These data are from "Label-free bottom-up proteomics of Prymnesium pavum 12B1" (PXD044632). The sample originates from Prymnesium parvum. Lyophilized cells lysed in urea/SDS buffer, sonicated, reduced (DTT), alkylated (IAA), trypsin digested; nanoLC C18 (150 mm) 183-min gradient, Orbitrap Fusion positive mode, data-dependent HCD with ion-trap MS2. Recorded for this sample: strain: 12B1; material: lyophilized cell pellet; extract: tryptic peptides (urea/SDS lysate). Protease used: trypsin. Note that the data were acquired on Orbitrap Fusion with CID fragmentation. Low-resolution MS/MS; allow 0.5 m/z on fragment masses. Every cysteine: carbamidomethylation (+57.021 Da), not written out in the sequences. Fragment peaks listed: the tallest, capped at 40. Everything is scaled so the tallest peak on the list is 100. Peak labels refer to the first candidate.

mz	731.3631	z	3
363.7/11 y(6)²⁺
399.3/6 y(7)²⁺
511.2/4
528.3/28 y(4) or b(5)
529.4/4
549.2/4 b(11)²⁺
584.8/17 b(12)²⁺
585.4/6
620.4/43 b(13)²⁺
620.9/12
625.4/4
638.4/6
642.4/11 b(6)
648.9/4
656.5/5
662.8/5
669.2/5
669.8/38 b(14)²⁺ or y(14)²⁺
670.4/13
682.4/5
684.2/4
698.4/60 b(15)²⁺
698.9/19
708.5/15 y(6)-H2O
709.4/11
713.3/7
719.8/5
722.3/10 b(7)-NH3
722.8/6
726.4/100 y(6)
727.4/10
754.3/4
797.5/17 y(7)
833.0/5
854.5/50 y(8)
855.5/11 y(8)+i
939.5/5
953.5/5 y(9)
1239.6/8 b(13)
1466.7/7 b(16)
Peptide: AAAWQNPDATAAAVGAPTPQQR (confidence 0.90)
Modified residues: none | Mass error: -4.4 ppm | Backbone bonds with an ion: 7 of 21 | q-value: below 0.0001 | Protein match: PDZ domain-containing protein (AB1Y20_008294, A0AB34ITX8) | Protein positions: 318-339 | Protein's organism: Prymnesium parvum | Residues whose order the peaks leave open: A1-N6, P7-A11, P17-R22